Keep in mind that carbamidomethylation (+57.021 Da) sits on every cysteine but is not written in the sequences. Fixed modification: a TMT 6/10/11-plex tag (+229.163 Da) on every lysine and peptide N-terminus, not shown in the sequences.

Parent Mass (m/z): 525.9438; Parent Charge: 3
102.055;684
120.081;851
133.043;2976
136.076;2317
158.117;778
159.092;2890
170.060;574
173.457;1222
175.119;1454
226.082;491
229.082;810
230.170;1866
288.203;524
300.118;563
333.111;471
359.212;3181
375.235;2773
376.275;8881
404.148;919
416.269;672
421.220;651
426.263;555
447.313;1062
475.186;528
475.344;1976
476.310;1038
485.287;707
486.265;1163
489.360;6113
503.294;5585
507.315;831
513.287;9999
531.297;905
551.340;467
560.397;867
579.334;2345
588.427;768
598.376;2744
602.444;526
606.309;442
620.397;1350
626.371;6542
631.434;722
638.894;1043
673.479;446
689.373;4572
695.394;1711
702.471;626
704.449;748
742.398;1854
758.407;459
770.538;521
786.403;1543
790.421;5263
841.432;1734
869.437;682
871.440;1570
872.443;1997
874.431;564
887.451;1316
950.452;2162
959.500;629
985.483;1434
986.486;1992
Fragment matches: 102.055 = immonium E | 133.043 = immonium C(cam) | 159.092 = immonium W | 175.119 = y1 | 230.170 = tag ion | 288.203 = y2 | 359.212 = b1 | 375.235 = y3 | 485.287 = a3 | 486.265 = y4-NH3 | 503.294 = y4 | 513.287 = b3 | 598.376 = a4 | 626.371 = b4 | 689.373 = y5 | 758.407 = a5 | 786.403 = b5 | 790.421 = y6 | 869.437 = b6-H2O | 887.451 = b6 | 950.452 = y7
Putative IDs:
#1 EPGLCTWQSLR, 99%
Formula: C66[13C]4H111N18[15N]O20S | Intensity explained: 51% | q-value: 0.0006 | Protein: Metalloproteinase inhibitor 1 (TIMP1, P01033)

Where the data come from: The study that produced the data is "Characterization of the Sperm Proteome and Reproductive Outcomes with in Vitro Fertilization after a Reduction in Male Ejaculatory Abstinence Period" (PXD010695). Sample organism: Homo sapiens. Recorded for this sample: material: sperm from semen; clinical group: normal. Peptides were generated by digestion with trypsin. Instrument: Orbitrap Fusion; fragmentation: HCD.